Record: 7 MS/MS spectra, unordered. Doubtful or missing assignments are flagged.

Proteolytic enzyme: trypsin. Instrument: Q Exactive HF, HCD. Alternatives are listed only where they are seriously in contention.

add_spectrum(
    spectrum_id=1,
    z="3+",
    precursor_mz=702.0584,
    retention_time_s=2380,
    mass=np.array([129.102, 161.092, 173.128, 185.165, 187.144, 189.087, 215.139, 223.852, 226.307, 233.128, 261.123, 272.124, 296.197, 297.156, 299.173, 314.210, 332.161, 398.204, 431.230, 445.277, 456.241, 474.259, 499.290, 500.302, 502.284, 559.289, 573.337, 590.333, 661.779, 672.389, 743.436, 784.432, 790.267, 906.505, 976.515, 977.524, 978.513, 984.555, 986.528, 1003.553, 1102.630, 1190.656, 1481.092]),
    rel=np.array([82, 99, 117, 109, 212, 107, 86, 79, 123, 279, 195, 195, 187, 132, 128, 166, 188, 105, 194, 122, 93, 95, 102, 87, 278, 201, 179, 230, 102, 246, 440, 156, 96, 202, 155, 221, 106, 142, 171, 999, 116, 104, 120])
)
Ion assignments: 1003.55 y9, 743.44 y7, 233.13 PY-28 internal, 502.28 y9^2, 187.14 TL-28 internal, 906.51 y8, 559.29 PYAVQ internal, 261.12 PY internal, 272.12 b3-18, 431.23 VPYA internal, 332.16 PYA internal, 573.34 y5, 986.53 y9-17, 784.43 b8-18, 984.56 b10-18, 299.17 AVQ internal, 445.28 y4, 1102.63 y10, 189.09 b2, 161.09 a2, 474.26 b5, 456.24 b5-18, 215.14 TL internal, 129.10 y1-18
Rank 1: TSTLALTNVTVPYAVQIANK (90%)

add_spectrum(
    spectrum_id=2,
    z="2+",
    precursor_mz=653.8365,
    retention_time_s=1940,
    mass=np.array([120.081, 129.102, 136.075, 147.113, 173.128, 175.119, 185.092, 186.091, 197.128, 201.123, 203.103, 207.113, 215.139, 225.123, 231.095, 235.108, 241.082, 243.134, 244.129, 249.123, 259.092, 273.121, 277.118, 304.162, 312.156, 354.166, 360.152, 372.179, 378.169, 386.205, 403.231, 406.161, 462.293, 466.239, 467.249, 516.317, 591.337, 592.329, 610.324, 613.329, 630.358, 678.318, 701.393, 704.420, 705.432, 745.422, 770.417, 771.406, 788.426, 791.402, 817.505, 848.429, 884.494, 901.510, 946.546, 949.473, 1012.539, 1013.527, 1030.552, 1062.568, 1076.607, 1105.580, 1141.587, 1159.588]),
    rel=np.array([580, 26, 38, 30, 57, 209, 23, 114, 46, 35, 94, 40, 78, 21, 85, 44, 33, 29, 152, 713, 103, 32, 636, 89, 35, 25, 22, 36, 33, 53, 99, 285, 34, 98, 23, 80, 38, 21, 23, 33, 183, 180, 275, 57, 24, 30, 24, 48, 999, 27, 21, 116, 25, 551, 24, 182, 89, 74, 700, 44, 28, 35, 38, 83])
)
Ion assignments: 788.43 y7, 249.12 a2, 1030.55 y9, 277.12 b2, 120.08 imm F, 901.51 y8, 406.16 b3, 701.39 y6, 175.12 y1, 630.36 y5, 259.09 EE internal, 403.23 y3, 304.16 y2, 1012.54 y9-18, 231.10 EE-28 internal, 1159.59 y10, 516.32 y4, 215.14 EL-28 internal, 1013.53 y9-17, 173.13 LS-28 internal, 386.21 y3-17, 771.41 y7-17, 1141.59 y10-18, 372.18 EEL internal, 201.12 LS internal, 241.08 EE-18 internal, 378.17 a3, 613.33 y5-17, 273.12 SAN internal, 243.13 EL internal, 354.17 EEL-18 internal, 770.42 y7-18, 225.12 EL-18 internal
Rank 1: FEELSANLVER (99%)

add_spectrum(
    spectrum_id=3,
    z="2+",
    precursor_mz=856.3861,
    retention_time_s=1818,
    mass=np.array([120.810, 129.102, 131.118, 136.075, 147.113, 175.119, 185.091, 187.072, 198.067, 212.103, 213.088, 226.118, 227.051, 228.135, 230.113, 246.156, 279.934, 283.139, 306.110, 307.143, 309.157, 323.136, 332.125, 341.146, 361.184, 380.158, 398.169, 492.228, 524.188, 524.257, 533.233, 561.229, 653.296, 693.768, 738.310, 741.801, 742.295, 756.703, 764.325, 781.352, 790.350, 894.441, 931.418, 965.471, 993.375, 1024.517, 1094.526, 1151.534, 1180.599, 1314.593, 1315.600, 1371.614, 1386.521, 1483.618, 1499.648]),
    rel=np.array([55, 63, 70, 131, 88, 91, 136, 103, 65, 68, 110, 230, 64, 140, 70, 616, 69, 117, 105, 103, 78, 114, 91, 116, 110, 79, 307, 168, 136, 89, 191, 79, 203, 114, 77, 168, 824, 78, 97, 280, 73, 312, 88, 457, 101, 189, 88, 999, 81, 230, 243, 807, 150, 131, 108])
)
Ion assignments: 1151.53 y10, 1371.61 y12, 246.16 y2, 965.47 y8, 894.44 y7, 398.17 b4, 781.35 y6, 1315.60 y11 M+1, 1314.59 y11, 226.12 PQ internal, 653.30 y5, 533.23 a5, 185.09 a2, 136.08 imm Y, 283.14 PQG internal, 341.15 b3, 323.14 b3-18, 213.09 b2, 361.18 y3, 1499.65 y13, 187.07 GE internal, 764.33 y6-17, 175.12 y1, 1094.53 y9, 931.42 b9, 561.23 b5, 380.16 b4-18, 790.35 y14-17^2
Rank 1: DPQGYGEALQEYDAR (90%)

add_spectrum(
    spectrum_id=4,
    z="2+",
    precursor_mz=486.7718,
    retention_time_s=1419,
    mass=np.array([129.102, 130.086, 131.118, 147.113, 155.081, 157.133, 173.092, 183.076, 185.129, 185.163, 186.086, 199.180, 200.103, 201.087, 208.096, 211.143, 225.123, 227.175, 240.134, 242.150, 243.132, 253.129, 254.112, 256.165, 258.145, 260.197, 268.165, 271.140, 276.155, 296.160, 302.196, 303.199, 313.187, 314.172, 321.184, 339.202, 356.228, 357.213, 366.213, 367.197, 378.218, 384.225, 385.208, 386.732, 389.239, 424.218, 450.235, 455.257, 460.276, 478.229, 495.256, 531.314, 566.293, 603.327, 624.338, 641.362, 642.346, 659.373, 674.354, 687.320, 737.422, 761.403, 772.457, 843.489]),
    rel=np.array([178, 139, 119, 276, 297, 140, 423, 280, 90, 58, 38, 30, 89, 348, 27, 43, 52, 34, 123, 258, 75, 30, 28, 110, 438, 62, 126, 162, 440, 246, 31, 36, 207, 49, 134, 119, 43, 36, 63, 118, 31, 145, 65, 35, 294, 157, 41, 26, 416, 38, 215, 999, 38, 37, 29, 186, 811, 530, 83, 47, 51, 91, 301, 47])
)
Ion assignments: 531.31 y5, 642.35 y6-17, 659.37 y6, 276.16 y2, 258.15 y2-18, 173.09 a2, 460.28 y4, 201.09 b2, 772.46 y7, 389.24 y3, 183.08 b2-18, 147.11 y1, 242.15 LQ internal, 296.16 b3-18, 495.26 b5-18, 313.19 ALQ internal, 641.36 y6-18, 129.10 y1-18, 271.14 QAA internal, 424.22 b4-18, 384.23 ALQA internal, 157.13 AL-28 internal, 130.09 y1-17, 321.18 y6-18^2, 256.17 AAI internal, 185.13 AL internal, 200.10 QA internal, 243.13 IE internal, 385.21 AAIE internal, 225.12 IE-18 internal, 314.17 b3, 843.49 y8, 566.29 b6-18, 386.73 y7^2, 378.22 y7-17^2
Rank 1: EALQAAIEK (99%)

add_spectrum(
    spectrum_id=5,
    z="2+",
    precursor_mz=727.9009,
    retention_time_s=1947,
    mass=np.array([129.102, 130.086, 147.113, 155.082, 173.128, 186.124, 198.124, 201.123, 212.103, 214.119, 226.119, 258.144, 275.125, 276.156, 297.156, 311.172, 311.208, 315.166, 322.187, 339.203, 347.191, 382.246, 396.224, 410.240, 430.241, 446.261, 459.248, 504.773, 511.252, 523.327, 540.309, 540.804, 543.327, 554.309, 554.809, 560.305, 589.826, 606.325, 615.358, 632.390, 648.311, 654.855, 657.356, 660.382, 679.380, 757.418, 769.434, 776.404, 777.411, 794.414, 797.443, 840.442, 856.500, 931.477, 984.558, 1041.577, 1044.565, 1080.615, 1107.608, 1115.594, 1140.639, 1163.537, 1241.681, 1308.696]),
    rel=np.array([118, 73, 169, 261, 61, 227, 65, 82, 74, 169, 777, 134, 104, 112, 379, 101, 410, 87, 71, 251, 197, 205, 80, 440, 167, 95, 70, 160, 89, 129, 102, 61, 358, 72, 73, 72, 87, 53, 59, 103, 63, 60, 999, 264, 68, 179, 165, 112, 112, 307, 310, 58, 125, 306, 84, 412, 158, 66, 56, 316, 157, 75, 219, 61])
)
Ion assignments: 1041.58 y10, 297.16 b3-18, 543.33 y5, 797.44 b8, 186.12 a2, 1241.68 y12, 757.42 y7, 214.12 b2, 430.24 y4, 1140.64 y11, 258.14 TVG internal, 856.50 y8, 315.17 b3, 984.56 y9, 396.22 b4-18
Rank 1: NVTVGQVVDLPTGR (99%)

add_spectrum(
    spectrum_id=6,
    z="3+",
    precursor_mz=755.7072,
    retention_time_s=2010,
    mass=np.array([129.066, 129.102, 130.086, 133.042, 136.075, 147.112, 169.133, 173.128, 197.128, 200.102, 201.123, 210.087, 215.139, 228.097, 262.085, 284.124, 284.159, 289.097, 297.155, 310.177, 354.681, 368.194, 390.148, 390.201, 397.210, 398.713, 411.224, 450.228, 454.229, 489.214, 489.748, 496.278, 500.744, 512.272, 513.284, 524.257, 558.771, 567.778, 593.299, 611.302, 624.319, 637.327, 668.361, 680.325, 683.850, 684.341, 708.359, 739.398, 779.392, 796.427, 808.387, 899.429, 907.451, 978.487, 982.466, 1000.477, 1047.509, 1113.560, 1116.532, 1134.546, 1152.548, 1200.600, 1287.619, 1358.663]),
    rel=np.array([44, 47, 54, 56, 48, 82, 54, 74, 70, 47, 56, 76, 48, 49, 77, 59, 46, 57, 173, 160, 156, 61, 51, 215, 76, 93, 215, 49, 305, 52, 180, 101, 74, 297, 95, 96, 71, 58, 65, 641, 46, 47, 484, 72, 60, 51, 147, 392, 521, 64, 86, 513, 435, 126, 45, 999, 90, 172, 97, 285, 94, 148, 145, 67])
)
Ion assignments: 1000.48 y9, 611.30 b6, 779.39 b8, 899.43 y8, 668.36 y6, 907.45 b9, 739.40 y7, 512.27 y4, 1134.55 b12-18, 411.22 y3, 297.16 PAQ internal, 1113.56 y10, 310.18 y2, 1200.60 y11, 708.36 b7, 1287.62 y12, 978.49 b10, 496.28 b5, 1152.55 b12, 1047.51 b11-18, 147.11 y1, 262.09 TC(cam) internal, 397.21 LDPA internal, 173.13 SI-28 internal, 500.74 y9^2, 197.13 b2, 1358.66 y13, 593.30 b6-18, 368.19 PAQA internal, 284.12 DPA internal, 289.10 C(cam)AG internal, 133.04 imm C(cam), 201.12 SI internal, 130.09 y1-17, 169.13 a2, 215.14 IT internal, 136.08 imm Y, 200.10 AQ internal, 129.10 y1-18, 982.47 y9-18, 129.07 AG internal
Rank 1: PVEGLDPAQASSITC(cam)AGVTTYK (40%); or VPEGLDPAQASSITC(cam)AGVTTYK (35%)

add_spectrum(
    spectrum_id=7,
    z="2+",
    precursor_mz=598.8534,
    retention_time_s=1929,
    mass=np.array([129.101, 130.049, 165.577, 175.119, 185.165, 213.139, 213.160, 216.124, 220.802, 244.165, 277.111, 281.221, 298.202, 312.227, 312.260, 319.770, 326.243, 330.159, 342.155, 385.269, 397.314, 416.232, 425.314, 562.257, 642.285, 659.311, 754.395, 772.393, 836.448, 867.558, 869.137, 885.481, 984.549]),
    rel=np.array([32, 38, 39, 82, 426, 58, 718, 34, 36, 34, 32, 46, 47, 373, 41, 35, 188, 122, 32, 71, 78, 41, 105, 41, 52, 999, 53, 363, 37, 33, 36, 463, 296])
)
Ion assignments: 659.31 y6, 213.16 b2, 885.48 y8, 185.17 a2, 312.23 b3, 772.39 y7, 984.55 y9, 326.24 LVI internal, 330.16 y6^2, 425.31 b4, 175.12 y1, 397.31 a4, 642.29 y6-17, 562.26 y5
Rank 1: VLVIIPSNGER (99%)